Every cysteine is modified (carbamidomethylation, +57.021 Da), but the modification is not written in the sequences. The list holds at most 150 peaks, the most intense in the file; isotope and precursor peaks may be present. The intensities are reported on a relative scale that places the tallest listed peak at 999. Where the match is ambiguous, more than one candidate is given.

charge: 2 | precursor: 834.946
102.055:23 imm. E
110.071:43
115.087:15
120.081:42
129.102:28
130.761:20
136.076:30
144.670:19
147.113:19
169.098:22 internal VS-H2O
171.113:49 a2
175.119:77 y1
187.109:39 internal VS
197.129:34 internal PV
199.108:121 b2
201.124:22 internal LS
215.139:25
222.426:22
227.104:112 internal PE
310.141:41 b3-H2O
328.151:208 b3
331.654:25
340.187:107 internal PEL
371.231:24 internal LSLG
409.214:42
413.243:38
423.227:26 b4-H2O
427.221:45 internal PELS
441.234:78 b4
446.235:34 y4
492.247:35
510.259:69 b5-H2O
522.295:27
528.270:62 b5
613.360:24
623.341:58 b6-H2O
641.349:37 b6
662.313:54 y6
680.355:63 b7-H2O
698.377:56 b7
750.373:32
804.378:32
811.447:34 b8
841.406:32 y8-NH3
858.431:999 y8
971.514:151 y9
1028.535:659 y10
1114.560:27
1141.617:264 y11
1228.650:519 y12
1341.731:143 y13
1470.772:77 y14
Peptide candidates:
1. TPELSLGIPVSEEAAR: almost certain, 99%
Modifications: none | Molecular formula: C72H121N19O26 | Backbone bonds with an ion: 10 of 15 | Organism: Toxoplasma gondii | Residues the ladder does not order: T1-P2, P9-V10, S11-E12, E13-A15

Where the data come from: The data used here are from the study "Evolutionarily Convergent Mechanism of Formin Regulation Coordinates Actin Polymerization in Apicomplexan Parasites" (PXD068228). This sample is of Toxoplasma gondii ME49 origin. The sample: strain: ME49; extract: in-gel tryptic digest. The protein sample was treated with trypsin for digestion. Recorded on Orbitrap Eclipse.